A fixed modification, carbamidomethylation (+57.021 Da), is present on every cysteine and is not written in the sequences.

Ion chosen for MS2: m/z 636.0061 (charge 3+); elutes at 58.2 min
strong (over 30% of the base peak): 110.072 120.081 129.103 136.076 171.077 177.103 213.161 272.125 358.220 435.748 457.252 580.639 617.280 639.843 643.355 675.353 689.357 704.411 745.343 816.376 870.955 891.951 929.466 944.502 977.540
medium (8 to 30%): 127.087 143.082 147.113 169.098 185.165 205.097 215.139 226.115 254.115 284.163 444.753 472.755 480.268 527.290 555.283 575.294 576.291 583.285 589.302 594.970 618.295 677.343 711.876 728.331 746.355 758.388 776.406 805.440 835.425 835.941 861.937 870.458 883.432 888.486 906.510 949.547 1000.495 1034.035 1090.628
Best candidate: TRLYGITTALAQCPQGR
ID confidence: 90%
Modifications: only the fixed ones | Molecular formula: C81H136N26O25S | Theoretical neutral mass: 1904.9891 Da | Error: +3.9 ppm | Observed mass: 1904.996 Da
What each peak is: 457.252 -> y4 | 617.280 -> y5 | 745.343 -> y6 | 816.376 -> y7 | 929.466 -> y8 | 1000.495 -> y9 | 704.411 -> b6 | 906.510 -> b8 | 977.540 -> b9 | 1090.628 -> b10 | 888.486 -> b8-H2O | 444.753 -> b8-H2O++ | 480.268 -> b9-H2O++ | 949.547 -> a9 | 136.076 -> imm(Y)

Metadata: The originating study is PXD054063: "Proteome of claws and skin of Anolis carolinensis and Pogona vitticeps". Species in the dataset: Anolis carolinensis and Pogona vitticeps. Sample details: material: back skin. Digested with trypsin. Fragmentation: HCD; instrument: Orbitrap Exploris 480.